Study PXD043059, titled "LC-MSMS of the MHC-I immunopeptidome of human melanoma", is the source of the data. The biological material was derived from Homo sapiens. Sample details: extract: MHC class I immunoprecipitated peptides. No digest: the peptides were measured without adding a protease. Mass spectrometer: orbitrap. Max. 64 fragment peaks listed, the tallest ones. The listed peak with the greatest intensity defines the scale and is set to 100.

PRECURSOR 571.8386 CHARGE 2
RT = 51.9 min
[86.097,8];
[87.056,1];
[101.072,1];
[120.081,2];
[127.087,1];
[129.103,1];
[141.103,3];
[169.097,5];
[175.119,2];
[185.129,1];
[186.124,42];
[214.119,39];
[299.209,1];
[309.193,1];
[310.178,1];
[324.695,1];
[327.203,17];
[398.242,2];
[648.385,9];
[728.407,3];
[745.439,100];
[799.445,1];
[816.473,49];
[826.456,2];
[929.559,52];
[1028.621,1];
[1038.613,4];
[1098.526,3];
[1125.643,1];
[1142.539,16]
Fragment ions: 86.097 (imm L/I); 87.056 (a1); 120.081 (imm F); 141.103 (internal-AP-CO); 169.097 (internal-AP); 175.119 (y1); 185.129 (internal-IA); 186.124 (a2); 214.119 (b2); 299.209 (a3); 309.193 (b3-H2O); 310.178 (b3-NH3); 324.695 (y5++); 327.203 (b3); 398.242 (b4); 648.385 (y5); 728.407 (y6-NH3); 745.439 (y6); 799.445 (y7-NH3); 816.473 (y7); 929.559 (y8); 1028.621 (y9)
Candidate: NVIAPPKFTR
Confidence in the match: secure
Runners-up: none in contention
Modifications: none
Calculated monoisotopic mass: 1141.6608 Da
Precursor error: +1.6 ppm
Matched intensity: 92%
Cleavages seen: 6 of 9
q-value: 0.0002
From protein: Cytoplasmic polyadenylation element-binding protein 2 (CPEB2, Q7Z5Q1)
Taxon: Homo sapiens